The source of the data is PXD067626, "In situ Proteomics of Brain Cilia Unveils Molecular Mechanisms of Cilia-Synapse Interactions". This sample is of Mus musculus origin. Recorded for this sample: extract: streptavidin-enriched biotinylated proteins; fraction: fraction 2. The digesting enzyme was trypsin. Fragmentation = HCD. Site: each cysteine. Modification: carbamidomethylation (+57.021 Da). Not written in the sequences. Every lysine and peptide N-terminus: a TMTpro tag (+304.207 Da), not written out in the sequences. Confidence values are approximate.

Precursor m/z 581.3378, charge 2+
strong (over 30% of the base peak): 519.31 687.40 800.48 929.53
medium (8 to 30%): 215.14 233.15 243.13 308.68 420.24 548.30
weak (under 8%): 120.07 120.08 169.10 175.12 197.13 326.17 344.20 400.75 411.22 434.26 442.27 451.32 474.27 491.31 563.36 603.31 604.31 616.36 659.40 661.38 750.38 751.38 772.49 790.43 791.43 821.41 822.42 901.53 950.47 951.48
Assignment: DVPALEIT [99%]
Mods: only the fixed ones
Molecular formula: C46[13C]7H89N9[15N]2O17
Intensity explained: 77%
Bond coverage: 7 of 7
Protein: Amine oxidase [flavin-containing] A (Maoa, Q64133)
Protein positions: 480-487
Observed mass: 1160.661 Da
Residues whose order the peaks leave open: none
Peak assignments: {"b4": 687.40, "b6": 929.53, "b2": 519.31, "b5": 800.48, "b1": 420.24, "LE internal": 243.13, "y2": 233.15, "y2-H2O": 215.14, "a6": 901.53, "a4": 659.40, "PALE internal": 411.22, "a5": 772.49, "y1": 120.07, "VP internal": 197.13, "a2": 491.31, "PA internal": 169.10, "b3": 616.36}